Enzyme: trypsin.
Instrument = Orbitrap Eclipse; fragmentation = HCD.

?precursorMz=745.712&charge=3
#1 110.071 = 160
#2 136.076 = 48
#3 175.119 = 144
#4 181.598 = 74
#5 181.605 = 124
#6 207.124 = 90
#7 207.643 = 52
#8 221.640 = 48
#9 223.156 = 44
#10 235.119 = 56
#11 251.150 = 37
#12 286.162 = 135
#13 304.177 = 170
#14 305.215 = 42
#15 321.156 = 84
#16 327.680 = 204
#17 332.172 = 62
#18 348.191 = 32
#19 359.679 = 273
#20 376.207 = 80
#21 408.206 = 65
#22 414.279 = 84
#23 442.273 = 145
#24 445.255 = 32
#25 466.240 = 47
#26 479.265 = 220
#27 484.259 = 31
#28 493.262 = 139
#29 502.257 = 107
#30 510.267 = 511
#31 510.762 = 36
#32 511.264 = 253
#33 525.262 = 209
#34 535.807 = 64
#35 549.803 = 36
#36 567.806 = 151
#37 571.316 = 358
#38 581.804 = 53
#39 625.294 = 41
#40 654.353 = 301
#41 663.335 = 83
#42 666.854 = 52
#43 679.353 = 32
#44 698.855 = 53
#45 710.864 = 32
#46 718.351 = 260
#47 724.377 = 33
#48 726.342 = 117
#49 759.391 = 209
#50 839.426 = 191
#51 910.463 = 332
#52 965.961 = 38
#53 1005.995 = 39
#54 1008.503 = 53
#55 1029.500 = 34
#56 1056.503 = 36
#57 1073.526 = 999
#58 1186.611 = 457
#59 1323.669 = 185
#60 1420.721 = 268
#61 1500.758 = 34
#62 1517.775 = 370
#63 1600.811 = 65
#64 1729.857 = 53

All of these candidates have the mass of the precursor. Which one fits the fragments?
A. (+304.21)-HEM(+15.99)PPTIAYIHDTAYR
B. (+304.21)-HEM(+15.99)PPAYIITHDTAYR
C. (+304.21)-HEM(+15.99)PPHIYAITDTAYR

C
Matched b and y fragment ions: 15 for A, 15 for B and 24 for C.

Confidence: very high, 99%
Identified fragments:
m/z 175.12: y1
m/z 510.27: y4
m/z 625.29: y5
m/z 726.34: y6
m/z 839.43: y7
m/z 910.46: y8
m/z 1073.53: y9
m/z 1186.61: y10
m/z 1323.67: y11
m/z 1420.72: y12
m/z 710.86: y12^2
m/z 1517.78: y13
m/z 759.39: y13^2
m/z 442.27: b1
m/z 221.64: b1^2
m/z 571.32: b2
m/z 286.16: b2^2
m/z 718.35: b3
m/z 359.68: b3^2
m/z 408.21: b4^2
m/z 525.26: b6^2
m/z 581.80: b7^2
m/z 663.34: b8^2
m/z 698.86: b9^2
m/z 321.16: y2-NH3
m/z 1056.50: y9-NH3
m/z 1500.76: y13-NH3
m/z 1600.81: y14-CH4SO
m/z 1729.86: y15-CH4SO
m/z 654.35: b3-CH4SO
m/z 414.28: a1
m/z 724.38: prec-CH4SO^3
m/z 207.12: int PH-CO
m/z 223.16: int HI-CO
m/z 235.12: int PH
m/z 251.15: int HI
m/z 332.17: int PPH
m/z 348.19: int IYA
m/z 445.26: int PPHI
m/z 511.26: int PHIY
m/z 679.35: int PPHIYA
m/z 110.07: immonium H
m/z 136.08: immonium Y
m/z 305.22: cleaved tag